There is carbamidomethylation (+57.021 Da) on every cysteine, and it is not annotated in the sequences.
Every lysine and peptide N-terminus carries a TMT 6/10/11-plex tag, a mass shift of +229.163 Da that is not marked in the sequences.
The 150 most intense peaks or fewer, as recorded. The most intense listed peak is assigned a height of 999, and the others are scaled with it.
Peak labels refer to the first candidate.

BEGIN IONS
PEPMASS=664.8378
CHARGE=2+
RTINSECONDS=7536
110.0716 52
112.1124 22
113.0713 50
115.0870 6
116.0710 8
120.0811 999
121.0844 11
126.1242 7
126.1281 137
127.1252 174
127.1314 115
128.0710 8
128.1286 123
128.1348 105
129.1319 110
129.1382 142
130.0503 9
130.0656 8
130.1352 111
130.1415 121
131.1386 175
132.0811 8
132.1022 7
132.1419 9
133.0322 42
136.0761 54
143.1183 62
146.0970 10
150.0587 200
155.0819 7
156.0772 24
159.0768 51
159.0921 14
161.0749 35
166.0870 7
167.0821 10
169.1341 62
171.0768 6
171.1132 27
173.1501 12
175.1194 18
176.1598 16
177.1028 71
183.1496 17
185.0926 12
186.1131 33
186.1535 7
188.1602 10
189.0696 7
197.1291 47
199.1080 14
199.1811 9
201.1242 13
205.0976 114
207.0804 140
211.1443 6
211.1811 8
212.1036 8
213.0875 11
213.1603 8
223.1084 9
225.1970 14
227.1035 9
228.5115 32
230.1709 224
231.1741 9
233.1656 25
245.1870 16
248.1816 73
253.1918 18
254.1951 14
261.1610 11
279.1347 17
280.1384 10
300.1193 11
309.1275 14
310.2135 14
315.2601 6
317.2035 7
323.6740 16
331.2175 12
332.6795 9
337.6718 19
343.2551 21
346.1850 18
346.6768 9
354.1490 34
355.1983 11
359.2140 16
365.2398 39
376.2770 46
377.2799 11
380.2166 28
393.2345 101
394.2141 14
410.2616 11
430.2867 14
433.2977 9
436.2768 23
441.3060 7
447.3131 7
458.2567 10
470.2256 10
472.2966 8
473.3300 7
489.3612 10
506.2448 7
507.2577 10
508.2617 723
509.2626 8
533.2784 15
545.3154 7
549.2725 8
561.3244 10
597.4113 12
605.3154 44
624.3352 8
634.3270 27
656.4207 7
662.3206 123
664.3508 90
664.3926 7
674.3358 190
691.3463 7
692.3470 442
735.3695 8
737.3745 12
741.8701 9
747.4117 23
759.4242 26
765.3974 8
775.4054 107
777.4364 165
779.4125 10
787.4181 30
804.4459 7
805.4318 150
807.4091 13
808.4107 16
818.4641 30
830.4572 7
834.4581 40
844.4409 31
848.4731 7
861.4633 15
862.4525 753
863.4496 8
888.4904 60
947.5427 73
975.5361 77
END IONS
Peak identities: 120.0811 F immonium | 121.0844 F immonium isotope | 126.1242 tag reporter | 126.1281 tag reporter | 127.1252 tag reporter | 127.1314 tag reporter | 128.1286 tag reporter | 128.1348 tag reporter | 129.1319 tag reporter | 129.1382 tag reporter | 130.1352 tag reporter | 130.1415 tag reporter | 131.1386 tag reporter | 132.1419 tag reporter isotope | 136.0761 Y immonium | 143.1183 internal IG-CO | 150.0587 y1 | 167.0821 internal PS-H2O | 171.1132 internal IG | 177.1028 internal FG-CO | 185.0926 internal PS | 189.0696 y2-H2O | 201.1242 internal SI | 205.0976 internal FG | 207.0804 y2 | 213.0875 internal DP | 230.1709 tag ion | 231.1741 tag ion isotope | 233.1656 internal IF-CO | 261.1610 internal IF | 300.1193 internal DPS | 354.1490 y3 | 355.1983 internal PSIG | 365.2398 a1 | 393.2345 b1 | 508.2617 b2 | 509.2626 b2 isotope | 605.3154 b3 | 664.3508 a4 | 674.3358 b4-H2O | 692.3470 b4 | 777.4364 a5 | 787.4181 b5-H2O | 805.4318 b5 | 834.4581 a6 | 844.4409 b6-H2O | 862.4525 b6 | 863.4496 b6 isotope | 947.5427 a7 | 975.5361 b7
Best candidate: YDPSIGIFGM - 0.99
Mods: only the fixed ones | Elemental formula: C59[13C]4H94N11[15N]O17S | Backbone bonds with an ion: 9 of 9 | Order taken from the database: none

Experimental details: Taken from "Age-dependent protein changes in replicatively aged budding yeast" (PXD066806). Sample: Saccharomyces cerevisiae. Sample details: strain: BY4743 (diploid); material: isolated nuclei. Protein digestion was performed with trypsin. Acquisition instrument: Q Exactive.